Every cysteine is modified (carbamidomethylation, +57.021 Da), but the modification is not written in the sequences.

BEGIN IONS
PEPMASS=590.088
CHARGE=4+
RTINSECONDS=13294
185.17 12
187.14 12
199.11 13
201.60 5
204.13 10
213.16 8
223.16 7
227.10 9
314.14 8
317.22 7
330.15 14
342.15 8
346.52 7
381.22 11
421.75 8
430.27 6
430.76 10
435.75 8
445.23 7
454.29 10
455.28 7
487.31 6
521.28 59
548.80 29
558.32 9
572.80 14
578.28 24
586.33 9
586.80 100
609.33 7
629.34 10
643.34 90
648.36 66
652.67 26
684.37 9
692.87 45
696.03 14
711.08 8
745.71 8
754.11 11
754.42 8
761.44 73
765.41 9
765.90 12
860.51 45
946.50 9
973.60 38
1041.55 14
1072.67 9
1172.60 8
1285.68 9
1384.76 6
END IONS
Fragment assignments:
y2	204.13
y3	317.22
y4	454.29
y6	648.36
y7	761.44
y7^2	381.22
y8	860.51
y8^2	430.76
y9	973.60
y9^2	487.31
y10	1072.67
y19^3	711.08
y20^3	754.11
b2	227.10
b7^2	435.75
b9	1041.55
b9^2	521.28
b10	1172.60
b10^2	586.80
b11	1285.68
b11^2	643.34
b12	1384.76
b12^2	692.87
b10-17^2	578.28
b12-17^2	684.37
a2	199.11
int. IV-28	185.17
int. IV	213.16
int. LGHH	445.23
Sequence: PENFRLLGNMIVIVLGHHLGK - almost certain, 99%
PTMs: none
Calculated monoisotopic mass: 2356.3202 Da
Intensity explained: 75%
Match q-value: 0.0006
Specificity: one end was not made by the enzyme
Order not shown by the fragments: N3-L7, G8-N9, G16-H17, G20-K21

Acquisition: The specimen is from Mus musculus. The sample: material: primary hepatocytes; genotype: liver-specific Cluh knockout. The digesting enzyme was trypsin. Note that the data were acquired on Q Exactive with HCD fragmentation.